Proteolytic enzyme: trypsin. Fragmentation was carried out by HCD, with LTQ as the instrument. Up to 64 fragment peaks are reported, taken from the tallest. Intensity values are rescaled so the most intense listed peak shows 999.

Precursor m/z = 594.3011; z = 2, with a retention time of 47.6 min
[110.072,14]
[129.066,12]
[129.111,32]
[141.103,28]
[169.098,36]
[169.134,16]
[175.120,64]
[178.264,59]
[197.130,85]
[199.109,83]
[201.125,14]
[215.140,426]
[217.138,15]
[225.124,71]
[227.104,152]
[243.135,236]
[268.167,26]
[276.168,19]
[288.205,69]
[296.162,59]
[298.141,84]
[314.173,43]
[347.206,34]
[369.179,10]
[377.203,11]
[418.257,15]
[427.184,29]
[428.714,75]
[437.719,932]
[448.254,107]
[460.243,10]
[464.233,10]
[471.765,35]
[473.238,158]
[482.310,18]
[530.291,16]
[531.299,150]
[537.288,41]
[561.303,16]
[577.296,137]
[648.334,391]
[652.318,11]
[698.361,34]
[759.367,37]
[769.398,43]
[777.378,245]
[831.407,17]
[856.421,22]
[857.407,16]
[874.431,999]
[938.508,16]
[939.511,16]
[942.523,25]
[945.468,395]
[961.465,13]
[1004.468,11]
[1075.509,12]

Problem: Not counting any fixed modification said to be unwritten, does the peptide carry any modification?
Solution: No modification to report.

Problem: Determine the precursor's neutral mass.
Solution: A neutral mass of 1186.588 Da follows from (m/z − 1.00728) × 2.

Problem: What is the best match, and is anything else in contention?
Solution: EIAPEAETATR
Match probability: 0.99

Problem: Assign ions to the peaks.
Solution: 141.10 -> internal-AP-CO | 169.10 -> internal-AP | 175.12 -> y1 | 199.11 -> internal-PE-CO | 215.14 -> a2 | 225.12 -> b2-H2O | 227.10 -> internal-PE | 243.14 -> b2 | 276.17 -> y2 | 296.16 -> b3-H2O | 298.14 -> internal-APE | 314.17 -> b3 | 347.21 -> y3 | 369.18 -> internal-APEA | 427.18 -> internal-PEAE | 428.71 -> y8-H2O^2 | 437.72 -> y8^2 | 448.25 -> y4 | 464.23 -> y9-H2O^2 | 473.24 -> y9^2 | 577.30 -> y5 | 648.33 -> y6 | 759.37 -> y7-H2O | 777.38 -> y7 | 856.42 -> y8-H2O | 857.41 -> y8-NH3 | 874.43 -> y8 | 945.47 -> y9

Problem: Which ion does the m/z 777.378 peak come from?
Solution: The peak at m/z 777.378 is y7: the last 7 residues (EAETATR), charge 1+.

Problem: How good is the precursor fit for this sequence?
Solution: The calculated m/z equals 594.2988; accordingly, the error equals +3.9 ppm.